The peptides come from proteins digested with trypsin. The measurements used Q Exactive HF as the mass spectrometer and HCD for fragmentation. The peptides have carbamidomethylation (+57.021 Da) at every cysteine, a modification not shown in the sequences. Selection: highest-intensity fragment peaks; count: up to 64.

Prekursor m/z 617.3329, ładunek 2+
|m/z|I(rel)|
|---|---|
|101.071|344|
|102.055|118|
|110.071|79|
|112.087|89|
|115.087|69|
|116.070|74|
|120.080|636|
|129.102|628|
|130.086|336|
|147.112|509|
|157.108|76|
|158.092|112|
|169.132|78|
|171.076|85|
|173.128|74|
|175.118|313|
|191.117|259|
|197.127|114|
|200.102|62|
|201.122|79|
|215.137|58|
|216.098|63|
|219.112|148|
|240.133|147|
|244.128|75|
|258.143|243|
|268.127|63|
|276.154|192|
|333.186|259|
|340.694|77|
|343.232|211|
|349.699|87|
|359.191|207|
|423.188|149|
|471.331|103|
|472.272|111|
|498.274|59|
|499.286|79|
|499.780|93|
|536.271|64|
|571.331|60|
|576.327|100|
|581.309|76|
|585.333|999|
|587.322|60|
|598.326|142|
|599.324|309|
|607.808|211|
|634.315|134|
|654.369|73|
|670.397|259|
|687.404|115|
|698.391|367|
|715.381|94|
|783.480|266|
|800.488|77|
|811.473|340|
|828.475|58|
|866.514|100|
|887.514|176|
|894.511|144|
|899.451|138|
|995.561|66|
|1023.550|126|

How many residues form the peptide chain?
The peptide is 11 residues long.

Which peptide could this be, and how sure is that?
#1 RGVANTVLM(ox)EK: 99%

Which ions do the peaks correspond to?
{"585.33": "p-CH4SO++", "129.10": "y1-H2O", "147.11": "y1", "698.39": "b7", "811.47": "b8", "130.09": "y1-NH3", "599.32": "b6", "783.48": "a8", "670.40": "a7", "258.14": "y2-H2O", "359.19": "y3-CH4SO", "276.15": "y2", "423.19": "y3", "894.51": "b9-CH4SO", "1023.55": "b10-CH4SO", "102.06": "imm(E)", "472.27": "y4-CH4SO", "112.09": "imm(R-NH3)", "349.70": "b7++", "340.69": "b7-H2O++", "581.31": "b6-H2O", "536.27": "y4", "571.33": "a6", "498.27": "b5"}
Probable second peptide in the scan: FAQSLTDKPVK [z=2] - b2 219.11, y3 343.23, y6 687.40, y7 800.49, y8 887.51